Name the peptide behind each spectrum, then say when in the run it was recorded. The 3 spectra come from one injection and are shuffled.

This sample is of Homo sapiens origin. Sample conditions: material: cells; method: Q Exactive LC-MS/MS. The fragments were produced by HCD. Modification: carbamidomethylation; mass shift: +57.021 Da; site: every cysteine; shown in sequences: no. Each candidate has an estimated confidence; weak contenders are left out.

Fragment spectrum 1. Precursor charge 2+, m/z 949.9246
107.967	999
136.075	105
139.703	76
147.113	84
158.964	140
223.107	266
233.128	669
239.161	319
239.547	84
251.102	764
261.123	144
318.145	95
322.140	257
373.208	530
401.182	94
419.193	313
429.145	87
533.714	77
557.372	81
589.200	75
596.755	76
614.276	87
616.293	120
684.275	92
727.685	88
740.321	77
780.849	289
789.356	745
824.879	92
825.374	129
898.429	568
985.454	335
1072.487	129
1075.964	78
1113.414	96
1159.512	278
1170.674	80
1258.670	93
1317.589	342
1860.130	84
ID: SYAPYGTSSSPANNEPEK
Confidence: confident
Assigned peaks:
107.967	999	n/a
136.075	105	imm(Y)
139.703	76	n/a
147.113	84	y1
158.964	140	n/a
223.107	266	a2
233.128	669	PY-CO internal
239.161	319	n/a
239.547	84	n/a
251.102	764	b2
261.123	144	PY internal
318.145	95	PYG internal
322.140	257	b3
373.208	530	y3
401.182	94	b4-H2O
419.193	313	b4
429.145	87	n/a
533.714	77	n/a
557.372	81	n/a
589.200	75	n/a
596.755	76	n/a
614.276	87	n/a
616.293	120	y5
684.275	92	n/a
727.685	88	n/a
740.321	77	b7
780.849	289	y15-NH3++
789.356	745	y15++
824.879	92	y16++
825.374	129	y16++ 13C
898.429	568	y8
985.454	335	y9
1072.487	129	y10
1075.964	78	n/a
1113.414	96	n/a
1159.512	278	y11
1170.674	80	n/a
1258.670	93	n/a
1317.589	342	y13
1860.130	84	n/a
Eluted at 34.1 min

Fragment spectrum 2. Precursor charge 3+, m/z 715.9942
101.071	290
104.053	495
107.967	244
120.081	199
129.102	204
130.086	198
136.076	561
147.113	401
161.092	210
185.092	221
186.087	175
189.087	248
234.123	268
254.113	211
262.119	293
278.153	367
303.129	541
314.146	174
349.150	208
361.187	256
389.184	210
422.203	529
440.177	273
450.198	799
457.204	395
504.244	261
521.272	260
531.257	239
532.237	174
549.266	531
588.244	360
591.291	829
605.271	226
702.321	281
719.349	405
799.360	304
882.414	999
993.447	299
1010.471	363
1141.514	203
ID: TSNFVPSSANMQYQGQQMK
Confidence: confident
Assigned peaks:
101.071	290	imm(Q)
104.053	495	imm(M)
107.967	244	n/a
120.081	199	imm(F)
129.102	204	y1-H2O
130.086	198	y1-NH3
136.076	561	imm(Y)
147.113	401	y1
161.092	210	a2
185.092	221	PS internal
186.087	175	AN internal
189.087	248	b2
234.123	268	NF-CO internal
254.113	211	n/a
262.119	293	NF internal
278.153	367	y2
303.129	541	b3
314.146	174	QGQ internal
349.150	208	SNF internal
361.187	256	NFV internal
389.184	210	y3-NH3
422.203	529	a4
440.177	273	n/a
450.198	799	b4
457.204	395	PSSAN internal
504.244	261	n/a
521.272	260	a5
531.257	239	b5-H2O
532.237	174	b5-NH3
549.266	531	b5
588.244	360	PSSANM internal
591.291	829	y5
605.271	226	n/a
702.321	281	y6-NH3
719.349	405	y6
799.360	304	y14++
882.414	999	y7
993.447	299	y8-NH3
1010.471	363	y8
1141.514	203	y9
Eluted at 47.6 min

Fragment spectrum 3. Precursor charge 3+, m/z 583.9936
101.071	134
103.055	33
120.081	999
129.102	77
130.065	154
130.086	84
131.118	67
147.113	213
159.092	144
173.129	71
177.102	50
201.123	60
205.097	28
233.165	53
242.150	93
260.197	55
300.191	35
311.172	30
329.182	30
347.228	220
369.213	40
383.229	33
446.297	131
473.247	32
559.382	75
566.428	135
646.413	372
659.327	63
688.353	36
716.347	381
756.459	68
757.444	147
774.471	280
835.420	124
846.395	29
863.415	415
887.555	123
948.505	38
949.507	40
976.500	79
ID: QRTSWGFLQSLVSIK
Confidence: confident
Assigned peaks:
101.071	134	a1
103.055	33	n/a
120.081	999	imm(F)
129.102	77	y1-H2O
130.065	154	n/a
130.086	84	y1-NH3
131.118	67	n/a
147.113	213	y1
159.092	144	imm(W)
173.129	71	SL-CO internal
177.102	50	GF-CO internal
201.123	60	SL internal
205.097	28	GF internal
233.165	53	n/a
242.150	93	LQ internal
260.197	55	y2
300.191	35	SLV internal
311.172	30	LQS-H2O internal
329.182	30	LQS internal
347.228	220	y3
369.213	40	n/a
383.229	33	n/a
446.297	131	y4
473.247	32	b4
559.382	75	y5
566.428	135	n/a
646.413	372	y6
659.327	63	b5
688.353	36	a6
716.347	381	b6
756.459	68	y7-H2O
757.444	147	y7-NH3
774.471	280	y7
835.420	124	a7
846.395	29	b7-NH3
863.415	415	b7
887.555	123	y8
948.505	38	a8
949.507	40	a8 13C
976.500	79	b8
Eluted at 71.4 min